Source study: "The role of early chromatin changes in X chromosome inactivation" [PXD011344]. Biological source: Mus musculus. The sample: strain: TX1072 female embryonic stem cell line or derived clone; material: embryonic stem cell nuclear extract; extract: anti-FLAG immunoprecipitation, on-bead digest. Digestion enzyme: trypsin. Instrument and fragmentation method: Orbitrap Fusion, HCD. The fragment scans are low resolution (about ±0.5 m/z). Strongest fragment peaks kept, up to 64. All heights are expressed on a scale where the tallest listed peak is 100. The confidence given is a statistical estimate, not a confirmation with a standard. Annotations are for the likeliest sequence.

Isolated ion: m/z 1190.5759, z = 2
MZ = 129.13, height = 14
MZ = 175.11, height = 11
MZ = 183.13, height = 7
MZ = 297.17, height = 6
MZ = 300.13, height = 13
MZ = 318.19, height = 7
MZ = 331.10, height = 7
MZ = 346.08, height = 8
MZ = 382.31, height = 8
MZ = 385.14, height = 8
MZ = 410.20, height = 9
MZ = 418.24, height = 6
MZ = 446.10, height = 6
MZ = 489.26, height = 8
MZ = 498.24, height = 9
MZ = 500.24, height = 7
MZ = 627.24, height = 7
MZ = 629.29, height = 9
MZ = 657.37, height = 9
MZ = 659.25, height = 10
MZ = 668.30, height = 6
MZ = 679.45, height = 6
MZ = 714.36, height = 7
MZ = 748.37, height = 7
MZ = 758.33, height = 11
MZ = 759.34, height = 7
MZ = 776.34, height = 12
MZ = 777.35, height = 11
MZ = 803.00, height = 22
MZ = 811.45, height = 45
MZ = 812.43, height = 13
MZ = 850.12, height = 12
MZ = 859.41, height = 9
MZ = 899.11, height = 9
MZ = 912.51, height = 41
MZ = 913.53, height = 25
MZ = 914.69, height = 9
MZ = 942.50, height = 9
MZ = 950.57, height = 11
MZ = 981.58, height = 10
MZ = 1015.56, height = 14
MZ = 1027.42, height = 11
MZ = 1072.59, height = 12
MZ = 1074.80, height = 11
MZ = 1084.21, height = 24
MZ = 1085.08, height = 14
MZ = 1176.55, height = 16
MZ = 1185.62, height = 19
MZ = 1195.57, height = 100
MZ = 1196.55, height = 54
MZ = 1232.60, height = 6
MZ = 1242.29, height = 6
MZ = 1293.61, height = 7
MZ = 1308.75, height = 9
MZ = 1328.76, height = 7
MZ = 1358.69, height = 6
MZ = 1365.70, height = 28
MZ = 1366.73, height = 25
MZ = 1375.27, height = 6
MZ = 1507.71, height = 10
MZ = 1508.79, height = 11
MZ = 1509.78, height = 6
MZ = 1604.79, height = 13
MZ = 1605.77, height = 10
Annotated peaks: y1 +R (175.11) | y3 +NE (418.24) | y4 +A (489.26) | y6 +PA (657.37) | y7 +G (714.36) | y8 +P (811.45) | y9 +T (912.51) | y10 +D (1027.42) | y12 +PA (1195.57) | y13 +L (1308.75) | y14 +G (1365.70) | y16 +AA (1507.71) | y17 +P (1604.79) | y17^2+ (803.00) | b3 +VSM (318.19) | b7 (776.34) | b10 +PAA (1015.56) | b11 +G (1072.59) | b12 +L (1185.62) | b3-H2O (300.13) | b5-H2O (500.24) | b6-H2O (629.29) | b7-H2O (758.33) | a7 (748.37) | y8 iso1 (812.43) | y9 iso1 (913.53) | y12 iso1 (1196.55) | y14 iso1 (1366.73) | y16 iso1 (1508.79) | y17 iso1 (1605.77)
Peptide: VSMLSEEPAAGLPADTPGPAANER (prob. 99%)
Mods: none | Chemical formula: C100H162N28O37S | Monoisotopic mass: 2379.1376 Da | Bonds covered: 14 of 23 | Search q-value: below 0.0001 | Protein match: Neuroepithelial cell-transforming gene 1 protein (Net1, Q9Z206) | Residues: 20-43 | Residues whose order the peaks leave open: V1-M3, L4-E7, P13-A14, P19-A20, N22-E23